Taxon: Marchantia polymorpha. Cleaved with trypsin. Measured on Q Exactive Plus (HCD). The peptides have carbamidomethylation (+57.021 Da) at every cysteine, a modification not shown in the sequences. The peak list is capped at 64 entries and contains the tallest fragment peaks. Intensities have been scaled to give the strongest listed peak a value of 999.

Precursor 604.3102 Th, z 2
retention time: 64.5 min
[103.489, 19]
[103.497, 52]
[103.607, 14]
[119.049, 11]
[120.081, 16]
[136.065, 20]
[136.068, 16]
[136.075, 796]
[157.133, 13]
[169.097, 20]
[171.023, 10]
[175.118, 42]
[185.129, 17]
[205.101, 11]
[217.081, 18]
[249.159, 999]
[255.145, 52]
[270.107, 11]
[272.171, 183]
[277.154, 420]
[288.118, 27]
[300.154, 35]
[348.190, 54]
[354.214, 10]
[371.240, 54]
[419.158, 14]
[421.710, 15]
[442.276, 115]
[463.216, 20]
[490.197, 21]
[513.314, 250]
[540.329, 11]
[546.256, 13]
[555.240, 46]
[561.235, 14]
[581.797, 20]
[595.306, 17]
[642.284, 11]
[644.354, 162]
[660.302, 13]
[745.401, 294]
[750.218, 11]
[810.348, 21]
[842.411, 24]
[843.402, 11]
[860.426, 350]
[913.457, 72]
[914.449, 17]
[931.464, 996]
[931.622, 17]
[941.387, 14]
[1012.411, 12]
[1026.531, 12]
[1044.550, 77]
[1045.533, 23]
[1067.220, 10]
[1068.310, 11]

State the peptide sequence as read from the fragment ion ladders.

From precursor m/z 604.3102 and charge 2+, the neutral mass comes to 1206.606 Da.

y series (read from the C-terminus; start 19.018, water plus a proton):
y1 175.118: +156.100 = R
y2 272.171: +97.053 = P
y3 371.240: +99.069 = V
y4 442.276: +71.036 = A
y5 513.314: +71.038 = A
y6 644.354: +131.040 = M
y7 745.401: +101.047 = T
y8 860.426: +115.025 = D
y9 931.464: +71.038 = A
y10 1044.550: +113.086 = L/I
How far from the last y ion to MH+? 163.06 = Y

b ladder (N-terminus first), start = proton (1.007):
b2 277.154: +276.147 = tentatively L/I + Y, order unknown
b3 348.190: +71.036 = A
b4 463.216: +115.026 = D

YLADTMAAVPR is the matched peptide, and its calculated mass is 1206.607 Da. The ladders do not distinguish L from I.

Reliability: 0.99
Peak assignments:
175.118	y1
272.171	y2
371.240	y3
442.276	y4
513.314	y5
644.354	y6
745.401	y7
860.426	y8
931.464	y9
1044.550	y10
277.154	b2
348.190	b3
463.216	b4
255.145	y2-NH3
354.214	y3-NH3
842.411	y8-H2O
843.402	y8-NH3
421.710	y8-H2O 2+
913.457	y9-H2O
1026.531	y10-H2O
546.256	b5-H2O
249.159	a2
595.306	parent-H2O 2+
157.133	int. LA-CO
185.129	int. LA
217.081	int. DT
270.107	int. ADT-H2O
288.118	int. ADT
300.154	int. LAD
419.158	int. ADTM
136.075	imm. Y